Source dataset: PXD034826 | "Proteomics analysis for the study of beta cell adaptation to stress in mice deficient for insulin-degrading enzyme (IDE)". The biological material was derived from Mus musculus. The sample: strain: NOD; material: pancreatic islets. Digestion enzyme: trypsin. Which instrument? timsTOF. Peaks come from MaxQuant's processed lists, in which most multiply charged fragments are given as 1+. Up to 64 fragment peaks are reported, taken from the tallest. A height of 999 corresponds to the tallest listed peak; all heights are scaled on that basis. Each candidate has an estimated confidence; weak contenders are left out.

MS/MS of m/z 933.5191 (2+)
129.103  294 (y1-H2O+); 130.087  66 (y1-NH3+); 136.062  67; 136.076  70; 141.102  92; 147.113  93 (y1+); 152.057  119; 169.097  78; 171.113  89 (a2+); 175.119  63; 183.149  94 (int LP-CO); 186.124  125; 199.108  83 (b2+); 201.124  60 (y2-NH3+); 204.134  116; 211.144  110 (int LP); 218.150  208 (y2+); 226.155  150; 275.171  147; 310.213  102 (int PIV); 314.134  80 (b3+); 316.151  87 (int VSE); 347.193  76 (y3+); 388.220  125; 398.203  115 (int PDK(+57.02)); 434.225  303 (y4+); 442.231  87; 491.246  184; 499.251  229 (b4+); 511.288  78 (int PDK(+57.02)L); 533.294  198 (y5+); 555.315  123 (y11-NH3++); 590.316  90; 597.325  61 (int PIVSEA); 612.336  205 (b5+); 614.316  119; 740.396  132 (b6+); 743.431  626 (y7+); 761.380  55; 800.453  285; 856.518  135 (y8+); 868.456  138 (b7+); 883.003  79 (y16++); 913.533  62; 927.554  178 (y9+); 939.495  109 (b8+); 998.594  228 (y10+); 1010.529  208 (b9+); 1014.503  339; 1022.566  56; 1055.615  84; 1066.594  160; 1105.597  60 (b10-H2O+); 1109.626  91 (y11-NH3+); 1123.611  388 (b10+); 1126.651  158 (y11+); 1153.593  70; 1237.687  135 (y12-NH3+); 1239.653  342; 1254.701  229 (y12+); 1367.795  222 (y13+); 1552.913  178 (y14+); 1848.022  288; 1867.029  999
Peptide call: TPDK(+57.02)LQQAALPIVSEAK, probability 0.85
Modifications: carbamidomethylation on K4
Formula: C82H140N22O27
Calculated mass: 1865.0258 Da
Share of listed intensity explained: 58%
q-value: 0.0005
Protein: Chymotrypsinogen B (Ctrb1, Q9CR35)
Location: 169-185
Neutral mass: 1865.024 Da